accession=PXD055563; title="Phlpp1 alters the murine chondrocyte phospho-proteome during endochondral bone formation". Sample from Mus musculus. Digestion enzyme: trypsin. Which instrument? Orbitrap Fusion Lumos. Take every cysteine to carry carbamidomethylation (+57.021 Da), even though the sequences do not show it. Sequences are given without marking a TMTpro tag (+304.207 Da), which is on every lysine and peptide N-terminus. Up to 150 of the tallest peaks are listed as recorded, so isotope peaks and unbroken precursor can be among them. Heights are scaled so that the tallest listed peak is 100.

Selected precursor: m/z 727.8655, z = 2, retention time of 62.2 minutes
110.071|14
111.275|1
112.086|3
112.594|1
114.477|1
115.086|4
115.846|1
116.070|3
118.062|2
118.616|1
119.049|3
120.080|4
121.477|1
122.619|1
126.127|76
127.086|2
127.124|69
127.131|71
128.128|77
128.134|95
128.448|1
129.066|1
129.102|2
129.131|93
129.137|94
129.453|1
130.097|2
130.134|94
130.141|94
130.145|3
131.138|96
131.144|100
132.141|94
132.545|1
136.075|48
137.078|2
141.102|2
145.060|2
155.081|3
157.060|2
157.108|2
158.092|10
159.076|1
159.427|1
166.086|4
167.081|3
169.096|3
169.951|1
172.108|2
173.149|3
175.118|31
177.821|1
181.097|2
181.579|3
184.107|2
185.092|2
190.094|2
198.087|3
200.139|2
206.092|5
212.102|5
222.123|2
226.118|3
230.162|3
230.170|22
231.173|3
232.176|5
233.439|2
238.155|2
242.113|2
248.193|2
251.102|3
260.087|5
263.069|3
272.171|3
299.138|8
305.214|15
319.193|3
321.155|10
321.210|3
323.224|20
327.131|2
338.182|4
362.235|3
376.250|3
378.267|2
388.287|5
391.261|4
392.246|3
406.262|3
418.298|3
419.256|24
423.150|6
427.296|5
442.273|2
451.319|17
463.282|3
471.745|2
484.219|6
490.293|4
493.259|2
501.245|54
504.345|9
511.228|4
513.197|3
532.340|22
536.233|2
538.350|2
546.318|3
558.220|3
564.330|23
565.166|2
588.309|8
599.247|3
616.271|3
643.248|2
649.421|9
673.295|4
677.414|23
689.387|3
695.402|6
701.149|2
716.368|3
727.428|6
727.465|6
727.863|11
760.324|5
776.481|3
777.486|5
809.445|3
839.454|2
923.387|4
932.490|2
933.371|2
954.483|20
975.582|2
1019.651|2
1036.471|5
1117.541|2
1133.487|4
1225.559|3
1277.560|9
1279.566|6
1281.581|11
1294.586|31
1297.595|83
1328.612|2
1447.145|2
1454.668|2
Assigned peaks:
* 175.118 = y1 +R
* 338.182 = y2 +Y
* 501.245 = y3 +Y
* 616.271 = y4 +D
* 673.295 = y5 +G
* 760.324 = y6 +S
* 923.387 = y7 +Y
* 1036.471 = y8 +L
* 419.256 = b1 +N
* 532.340 = b2 +L
* 695.402 = b3 +Y
* 839.454 = b5 +SG
* 954.483 = b6 +D
* 1117.541 = b7 +Y
* 157.108 = y1-18
* 158.092 = y1-17
* 321.155 = y2-17
* 484.219 = y3-17
* 599.247 = y4-17
* 391.261 = a1
* 504.345 = a2
* 727.863 = precursor^2
* 260.087 = SGD internal
* 423.150 = YSGD internal
* 112.086 = immonium R-17
* 136.075 = immonium Y
* 305.214 = cleaved tag
* 126.127 = tag reporter
* 127.124 = tag reporter
* 127.131 = tag reporter
* 128.128 = tag reporter
* 128.134 = tag reporter
* 129.131 = tag reporter
* 129.137 = tag reporter
* 130.134 = tag reporter
* 130.141 = tag reporter
* 130.145 = tag reporter
* 131.138 = tag reporter
* 131.144 = tag reporter
* 132.141 = tag reporter
* 137.078 = immonium Y 13C
Leading candidate: NLYSGDYYR
Assignment confidence: secure
Modified residues: only the fixed ones | Chemical formula: C60[13C]7H96N14[15N]2O20 | Error: +0.1 ppm | Bond coverage: 8 of 8 | Source protein: Discoidin domain-containing receptor 2 (Ddr2, Q62371) | Location: 733-741 | Taxon: Mus musculus | Neutral mass: 1453.716 Da